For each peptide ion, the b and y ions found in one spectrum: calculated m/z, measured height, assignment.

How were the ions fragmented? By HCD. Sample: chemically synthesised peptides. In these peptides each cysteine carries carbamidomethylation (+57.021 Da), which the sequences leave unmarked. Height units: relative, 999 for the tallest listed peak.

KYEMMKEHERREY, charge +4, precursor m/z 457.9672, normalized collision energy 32
567.589: 999 (y12^3)
573.786: 988 (y8^2)
704.827: 873 (y10^2)
509.739: 810 (y7^2)
639.306: 568 (y9^2)
769.348: 494 (y11^2)
445.217: 410 (y6^2)
513.234: 389 (y11^3)
182.081: 315 (y1)
470.220: 200 (y10^3)
312.167: 116 (y4^2)
552.249: 105 (b4)
421.208: 84 (b3)
382.860: 63 (y8^3)
376.688: 42 (y5^2)
683.289: 32 (b5)
292.166: 21 (b2)
340.162: 21 (y7^3)

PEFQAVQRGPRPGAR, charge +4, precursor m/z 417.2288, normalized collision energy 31
523.618: 999 (y14^3)
480.604: 809 (y13^3)
175.119: 110 (y1)
227.103: 110 (b2)
431.581: 100 (y12^3)
582.839: 80 (y11^2)
388.895: 60 (y11^3)
400.230: 60 (y4)
355.706: 40 (y7^2)
646.868: 40 (y12^2)
303.178: 20 (y3)
365.216: 20 (y10^3)
374.171: 20 (b3)
547.320: 20 (y10^2)
573.267: 20 (b5)
327.196: 10 (y6^2)
502.230: 10 (b4)

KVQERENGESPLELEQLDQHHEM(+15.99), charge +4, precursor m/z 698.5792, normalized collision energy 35
748.871: 999 (b13^2)
166.053: 972 (y1)
579.281: 657 (b10^2)
684.349: 602 (b12^2)
432.155: 356 (y3)
812.299: 328 (y6)
627.807: 287 (b11^2)
569.214: 233 (y4)
805.413: 233 (b14^2)
925.383: 205 (y7)
861.394: 178 (y14^2)
580.292: 151 (b15^3)
869.934: 137 (b15^2)
535.765: 110 (b9^2)
1157.555: 110 (b10)
697.272: 82 (y5)
888.405: 82 (y22^3)
1070.522: 82 (b9)
228.171: 68 (b2)
855.382: 68 (y21^3)
406.653: 55 (y6^2)
712.809: 55 (y11^2)
295.096: 41 (y2)
349.140: 41 (y5^2)
463.195: 41 (y7^2)
648.288: 41 (y10^2)
817.878: 41 (y13^2)

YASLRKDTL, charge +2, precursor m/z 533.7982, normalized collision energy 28
832.489: 999 (y7)
416.748: 609 (y7^2)
452.267: 599 (y8^2)
235.108: 460 (b2)
468.251: 390 (b8^2)
903.526: 310 (y8)
417.727: 280 (b7^2)
834.447: 280 (b7)
233.150: 220 (y2)
745.457: 130 (y6)
632.373: 120 (y5)
719.420: 120 (b6)
322.140: 90 (b3)
591.325: 60 (b5)
132.102: 50 (y1)
476.271: 50 (y4)
935.495: 30 (b8)
360.214: 20 (b6^2)
348.177: 10 (y3)